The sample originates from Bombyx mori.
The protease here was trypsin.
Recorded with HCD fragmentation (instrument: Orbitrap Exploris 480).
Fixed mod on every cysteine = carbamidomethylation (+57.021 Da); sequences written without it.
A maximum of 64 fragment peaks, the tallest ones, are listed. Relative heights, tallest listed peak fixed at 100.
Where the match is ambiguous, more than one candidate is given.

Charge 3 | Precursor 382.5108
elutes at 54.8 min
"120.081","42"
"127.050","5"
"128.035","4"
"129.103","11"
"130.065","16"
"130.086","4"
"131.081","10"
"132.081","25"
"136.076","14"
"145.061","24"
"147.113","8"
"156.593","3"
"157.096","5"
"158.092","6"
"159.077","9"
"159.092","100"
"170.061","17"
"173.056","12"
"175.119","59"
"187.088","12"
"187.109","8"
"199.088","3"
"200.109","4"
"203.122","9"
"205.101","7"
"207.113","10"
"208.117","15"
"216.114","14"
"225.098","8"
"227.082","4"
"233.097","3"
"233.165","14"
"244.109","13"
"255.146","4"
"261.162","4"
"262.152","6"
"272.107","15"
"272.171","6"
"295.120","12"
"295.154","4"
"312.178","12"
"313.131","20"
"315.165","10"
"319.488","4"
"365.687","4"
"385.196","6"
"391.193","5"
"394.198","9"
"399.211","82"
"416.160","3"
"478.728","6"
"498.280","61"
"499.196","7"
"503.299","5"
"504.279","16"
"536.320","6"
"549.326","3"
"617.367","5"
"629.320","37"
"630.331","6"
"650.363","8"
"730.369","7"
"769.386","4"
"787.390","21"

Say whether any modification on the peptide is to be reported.
Yes. What should be reported: deamidation on N1.

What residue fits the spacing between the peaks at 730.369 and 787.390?
The gap equals 57.021 and corresponds to glycine (G), which has a residue mass of 57.021.

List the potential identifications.
N[Deamidated]GWGTMVSHR [0.98]

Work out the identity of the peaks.
175.12 [y(1)]; 312.18 [y(2)]; 156.59 [y(2)^2]; 399.21 [y(3)]; 200.11 [y(3)^2]; 498.28 [y(4)]; 629.32 [y(5)]; 315.17 [y(5)^2]; 730.37 [y(6)]; 365.69 [y(6)^2]; 787.39 [y(7)]; 394.20 [y(7)^2]; 173.06 [b(2)]; 416.16 [b(4)]; 158.09 [y(1)-NH3]; 295.15 [y(2)-NH3]; 769.39 [y(7)-H2O]; 385.20 [y(7)-H2O^2]; 478.73 [y(8)-NH3^2]; 499.20 [b(5)-H2O]; 145.06 [a(2)]; 131.08 [int. GT-CO]; 159.08 [int. GT]; 187.11 [int. VS]; 205.10 [int. TM-CO]; 216.11 [int. GW-CO]; 225.10 [int. SH]; 233.10 [int. TM]; 244.11 [int. GW]; 159.09 [immonium W]

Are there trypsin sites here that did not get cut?
None present.